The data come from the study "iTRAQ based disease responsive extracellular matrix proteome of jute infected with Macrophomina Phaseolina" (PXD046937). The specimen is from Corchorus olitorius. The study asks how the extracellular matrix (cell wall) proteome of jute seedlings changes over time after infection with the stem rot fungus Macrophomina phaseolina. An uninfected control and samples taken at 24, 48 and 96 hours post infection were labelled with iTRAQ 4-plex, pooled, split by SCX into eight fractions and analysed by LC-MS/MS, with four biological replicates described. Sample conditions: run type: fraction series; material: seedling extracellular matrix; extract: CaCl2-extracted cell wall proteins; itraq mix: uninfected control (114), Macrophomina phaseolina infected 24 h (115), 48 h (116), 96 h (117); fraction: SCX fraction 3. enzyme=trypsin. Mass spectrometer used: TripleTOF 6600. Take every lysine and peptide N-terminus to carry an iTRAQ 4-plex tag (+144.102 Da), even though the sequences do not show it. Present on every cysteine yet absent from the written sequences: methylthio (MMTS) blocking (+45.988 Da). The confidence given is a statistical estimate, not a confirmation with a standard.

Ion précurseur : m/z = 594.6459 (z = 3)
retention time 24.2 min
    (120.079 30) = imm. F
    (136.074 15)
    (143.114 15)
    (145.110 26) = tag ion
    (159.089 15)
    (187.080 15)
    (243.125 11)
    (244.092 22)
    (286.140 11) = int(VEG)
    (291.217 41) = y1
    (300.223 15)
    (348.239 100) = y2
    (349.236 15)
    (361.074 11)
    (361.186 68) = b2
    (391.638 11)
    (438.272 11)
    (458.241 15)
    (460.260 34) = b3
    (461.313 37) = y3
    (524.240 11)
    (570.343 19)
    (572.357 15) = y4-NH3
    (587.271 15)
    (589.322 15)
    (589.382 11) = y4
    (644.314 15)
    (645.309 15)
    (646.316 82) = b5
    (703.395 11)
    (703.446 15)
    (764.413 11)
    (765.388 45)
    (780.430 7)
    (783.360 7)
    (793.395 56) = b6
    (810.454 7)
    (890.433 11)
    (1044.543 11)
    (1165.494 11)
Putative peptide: SEVEGFVGEDQLGK (prob. 99%)
Modifications: only the fixed ones; Chemical formula: C72[13C]6H124N18[15N]2O27; Theoretical neutral mass: 1780.9087 Da; Mass error: +4.0 ppm; Backbone bonds with an ion: 8 of 13; Protein match: malate dehydrogenase (COLO4_17607, A0A1R3JCA1); Residues the ladder does not order: S1-E2, E4-G5, V7-D10